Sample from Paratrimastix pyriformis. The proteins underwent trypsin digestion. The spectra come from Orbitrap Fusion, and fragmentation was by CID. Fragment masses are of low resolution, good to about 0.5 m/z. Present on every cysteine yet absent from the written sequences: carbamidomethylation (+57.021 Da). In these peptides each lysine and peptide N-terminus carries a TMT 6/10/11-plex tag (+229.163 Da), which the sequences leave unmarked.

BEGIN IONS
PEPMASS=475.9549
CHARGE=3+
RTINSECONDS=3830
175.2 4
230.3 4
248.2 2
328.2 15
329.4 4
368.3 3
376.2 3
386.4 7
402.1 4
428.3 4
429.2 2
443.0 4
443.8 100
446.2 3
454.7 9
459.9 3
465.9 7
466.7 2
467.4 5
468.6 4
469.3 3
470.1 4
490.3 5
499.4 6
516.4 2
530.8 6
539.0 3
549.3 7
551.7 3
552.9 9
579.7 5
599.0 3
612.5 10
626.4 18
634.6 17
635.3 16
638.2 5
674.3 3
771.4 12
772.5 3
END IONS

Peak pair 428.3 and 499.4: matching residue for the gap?
It works out to 71.1, which fits alanine (A) (residue mass 71.0).

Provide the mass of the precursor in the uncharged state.
1424.843 Da. Working: subtract the proton mass 1.00728 from the m/z, then multiply by 3.

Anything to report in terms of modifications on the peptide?
No, nothing to report.

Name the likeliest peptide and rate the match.
VVARPPSPAFR
Confidence: confident

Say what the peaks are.
y1 = 175.2 | y4 = 490.3 | y6 = 674.3 | y7 = 771.4 | y7++ = 386.4 | y10++ = 549.3 | b2 = 428.3 | b3 = 499.4 | b4++ = 328.2 | b9++ = 552.9 | b10++ = 626.4 | y3-NH3 = 376.2 | y7 iso1 = 772.5